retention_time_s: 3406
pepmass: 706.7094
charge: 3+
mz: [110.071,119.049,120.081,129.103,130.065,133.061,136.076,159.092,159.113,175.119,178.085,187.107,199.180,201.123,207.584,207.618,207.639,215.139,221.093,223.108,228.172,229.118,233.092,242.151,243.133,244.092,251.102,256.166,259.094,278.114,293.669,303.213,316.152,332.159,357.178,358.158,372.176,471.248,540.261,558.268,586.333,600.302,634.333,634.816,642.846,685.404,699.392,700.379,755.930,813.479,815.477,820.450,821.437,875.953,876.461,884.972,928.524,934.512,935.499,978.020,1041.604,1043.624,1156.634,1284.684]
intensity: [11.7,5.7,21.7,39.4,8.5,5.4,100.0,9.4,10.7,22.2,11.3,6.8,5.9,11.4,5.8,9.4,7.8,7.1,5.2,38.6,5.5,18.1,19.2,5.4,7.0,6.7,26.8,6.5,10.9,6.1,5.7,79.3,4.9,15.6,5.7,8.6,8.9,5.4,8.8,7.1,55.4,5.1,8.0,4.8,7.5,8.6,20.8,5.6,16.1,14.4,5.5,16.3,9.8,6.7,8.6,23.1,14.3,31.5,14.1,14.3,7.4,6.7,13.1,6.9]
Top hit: YSVEELIQDLDKVPADKR (confident, 99%)
Molecular formula: C93H152N24O32
Precursor mass error: +2.8 ppm
Bond coverage: 15 of 17
Fragment annotation:
175.119	y1
303.213	y2
586.333	y5
293.669	y5^2+
685.404	y6
813.479	y7
928.524	y8
1041.604	y9
1156.634	y10
1284.684	y11
642.846	y11^2+
699.392	y12^2+
755.930	y13^2+
820.450	y14^2+
884.972	y15^2+
934.512	y16^2+
978.020	y17^2+
251.102	b2
634.333	y11-17^2+
875.953	y15-18^2+
876.461	y15-17^2+
233.092	b2-18
332.159	b3-18
223.108	a2
159.113	int SV-28
187.107	int SV
201.123	int VE-28
215.139	int EL-28
228.172	int KV
229.118	int VE
242.151	int IQ
243.133	int EL
244.092	int QD
259.094	int EE
316.152	int SVE
357.178	int IQD
358.158	int VEE
372.176	int EEL
471.248	int VEEL
136.076	imm(Y)

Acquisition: Digestion enzyme: trypsin. Fragmentation by HCD; spectra measured on Q Exactive.